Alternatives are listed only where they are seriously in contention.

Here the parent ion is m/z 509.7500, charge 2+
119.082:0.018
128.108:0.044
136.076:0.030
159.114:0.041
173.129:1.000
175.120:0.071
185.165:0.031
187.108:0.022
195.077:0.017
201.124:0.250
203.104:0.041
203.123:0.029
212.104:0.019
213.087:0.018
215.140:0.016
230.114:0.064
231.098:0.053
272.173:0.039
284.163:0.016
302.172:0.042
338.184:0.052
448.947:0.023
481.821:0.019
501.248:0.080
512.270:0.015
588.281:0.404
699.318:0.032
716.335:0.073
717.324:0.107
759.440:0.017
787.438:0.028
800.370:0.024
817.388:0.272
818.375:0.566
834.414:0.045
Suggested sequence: SITQ(deam)SYYR
Estimated probability: 0.80
Also possible: SITQSYYR picked at isotope +1 (prob. 0.10)
Deamidation and a 13C precursor both add about 1 Da.
Protein: Ras-related protein Rab-30 (RAB30, Q15771); Residues: 73-80; Organism: Homo sapiens; Precursor neutral mass: 1017.485 Da
Fragment annotation for the first candidate:
119.082:0.018 [?]
128.108:0.044 [?]
136.076:0.030 [imm. Y]
159.114:0.041 [?]
173.129:1.000 [a2]
175.120:0.071 [y1]
185.165:0.031 [?]
187.108:0.022 [?]
195.077:0.017 [?]
201.124:0.250 [b2]
203.104:0.041 [TQ(deam)-CO internal]
203.123:0.029 [?]
212.104:0.019 [?]
213.087:0.018 [TQ(deam)-H2O internal]
215.140:0.016 [IT internal]
230.114:0.064 [?]
231.098:0.053 [TQ(deam) internal]
272.173:0.039 [?]
284.163:0.016 [b3-H2O]
302.172:0.042 [b3]
338.184:0.052 [y2]
448.947:0.023 [?]
481.821:0.019 [?]
501.248:0.080 [y3]
512.270:0.015 [?]
588.281:0.404 [y4]
699.318:0.032 [y5-H2O]
716.335:0.073 [?]
717.324:0.107 [y5]
759.440:0.017 [?]
787.438:0.028 [?]
800.370:0.024 [?]
817.388:0.272 [?]
818.375:0.566 [y6]
834.414:0.045 [?]

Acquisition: The analysed material came from Homo sapiens. Peptides were generated by digestion with trypsin. The spectra were recorded with HCD fragmentation.